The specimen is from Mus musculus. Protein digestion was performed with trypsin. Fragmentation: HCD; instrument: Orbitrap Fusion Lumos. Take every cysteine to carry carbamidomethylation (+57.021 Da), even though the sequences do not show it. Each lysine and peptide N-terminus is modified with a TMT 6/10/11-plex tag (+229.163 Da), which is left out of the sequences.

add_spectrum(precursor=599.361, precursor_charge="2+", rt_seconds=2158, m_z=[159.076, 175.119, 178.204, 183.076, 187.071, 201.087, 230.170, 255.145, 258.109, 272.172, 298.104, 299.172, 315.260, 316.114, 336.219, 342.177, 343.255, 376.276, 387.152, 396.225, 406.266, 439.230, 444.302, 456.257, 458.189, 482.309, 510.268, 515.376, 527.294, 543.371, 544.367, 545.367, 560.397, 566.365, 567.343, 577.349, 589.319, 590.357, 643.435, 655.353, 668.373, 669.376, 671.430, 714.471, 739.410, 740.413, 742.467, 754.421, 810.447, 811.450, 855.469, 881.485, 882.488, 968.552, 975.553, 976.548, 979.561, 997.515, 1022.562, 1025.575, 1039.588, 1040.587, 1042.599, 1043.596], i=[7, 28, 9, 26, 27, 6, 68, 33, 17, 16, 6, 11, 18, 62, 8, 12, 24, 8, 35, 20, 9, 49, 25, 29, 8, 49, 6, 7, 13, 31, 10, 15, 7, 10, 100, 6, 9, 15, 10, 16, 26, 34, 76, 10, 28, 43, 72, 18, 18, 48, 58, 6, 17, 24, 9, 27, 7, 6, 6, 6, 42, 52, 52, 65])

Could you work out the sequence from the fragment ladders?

From precursor m/z 599.361 and charge 2+, the neutral mass comes to 1196.707 Da.

y ions, from the C-terminus, starting at water plus a proton (19.018):
y1 175.119: +156.101 = R
y? 456.257: +281.138 = an unassigned stretch
y? 527.294: +71.037 = A
y? 655.353: +128.059 = Q
y? 754.421: +99.068 = V
y? 855.469: +101.048 = T
Gap between the last y ion and the whole peptide (MH+): 342.25 = L/I with the terminal +229.16

b series | from N-terminus | start H+ (1.007):
b1 343.255: +342.248 = L/I with the terminal +229.16
b2 444.302: +101.047 = T
b3 543.371: +99.069 = V
b4 671.430: +128.059 = Q
b5 742.467: +71.037 = A

The steps fix LTVQA<281.138>R, where a mass stands for residues that they leave open. Any L could be I.

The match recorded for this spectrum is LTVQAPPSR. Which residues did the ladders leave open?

- PPS: calculated 281.138, observed 281.138
The peptide's calculated mass is 1196.708 Da.

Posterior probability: 98%
Fragment assignments: y1 (175.12) | y4 (456.26) | y5 (527.29) | y6 (655.35) | y7 (754.42) | y8 (855.47) | b1 (343.26) | b2 (444.30) | b3 (543.37) | b4 (671.43) | b5 (742.47) | y3-NH3 (342.18) | y4-NH3 (439.23) | y5-NH3 (510.27) | y5-H2O 2+ (255.15) | a1 (315.26) | a3 (515.38) | a4 (643.44) | a5 (714.47) | precursor-H2O 2+ (590.36) | internal VQA (299.17) | internal VQAP (396.23) | cleaved tag (230.17)